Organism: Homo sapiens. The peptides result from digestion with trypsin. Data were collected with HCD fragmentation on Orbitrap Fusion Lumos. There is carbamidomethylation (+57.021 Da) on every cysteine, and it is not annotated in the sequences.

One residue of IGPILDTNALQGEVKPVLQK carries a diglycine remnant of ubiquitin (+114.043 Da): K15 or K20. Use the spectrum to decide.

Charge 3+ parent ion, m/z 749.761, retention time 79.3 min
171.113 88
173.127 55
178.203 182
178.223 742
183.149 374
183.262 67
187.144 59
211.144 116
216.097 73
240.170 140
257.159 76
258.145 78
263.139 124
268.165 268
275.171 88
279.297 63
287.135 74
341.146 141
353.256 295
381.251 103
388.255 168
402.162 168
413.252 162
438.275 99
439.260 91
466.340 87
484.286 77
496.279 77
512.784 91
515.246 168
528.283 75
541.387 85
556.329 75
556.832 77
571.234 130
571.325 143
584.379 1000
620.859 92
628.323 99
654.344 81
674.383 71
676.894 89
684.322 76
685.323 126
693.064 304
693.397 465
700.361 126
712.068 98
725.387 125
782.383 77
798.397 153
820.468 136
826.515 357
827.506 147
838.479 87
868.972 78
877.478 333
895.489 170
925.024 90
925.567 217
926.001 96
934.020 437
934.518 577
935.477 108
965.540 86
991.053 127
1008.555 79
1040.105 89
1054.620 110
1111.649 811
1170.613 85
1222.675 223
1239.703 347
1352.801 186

K15 accounts for y2 at 275.171, y3 at 388.255 and y5 at 584.379, which K20 cannot do. Site assignment: K15 (IGPILDTNALQGEVK(+114.04)PVLQK).

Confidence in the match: high, 99%
Marked peaks:
m/z 275.17: y2 +QK
m/z 388.26: y3 +L
m/z 584.38: y5 +PV
m/z 826.52: y6 +K(+114.04)
m/z 1054.62: y8 +EV
m/z 1111.65: y9 +G
m/z 556.33: y9^2
m/z 1239.70: y10 +Q
m/z 1352.80: y11 +L
m/z 676.89: y11^2
m/z 877.48: y15^2
m/z 934.02: y16^2 +L
m/z 693.06: y18^3 +PI
m/z 712.07: y19^3 +G
m/z 171.11: b2 +IG
m/z 268.17: b3 +P
m/z 381.25: b4 +I
m/z 895.49: b9
m/z 257.16: y2-H2O
m/z 258.15: y2-NH3
m/z 1222.68: y10-NH3
m/z 868.97: y15-NH3^2
m/z 925.02: y16-H2O^2
m/z 240.17: a3
m/z 353.26: a4
m/z 183.15: int(PI-CO)
m/z 211.14: int(PI)
m/z 216.10: int(TN)
m/z 287.14: int(TNA)
m/z 402.16: int(DTNA)
m/z 438.28: int(PVLQ)
m/z 654.34: int(PILDTN)
m/z 556.83: y9^2 isotope
m/z 693.40: y18^3 isotope
m/z 934.52: y16^2 isotope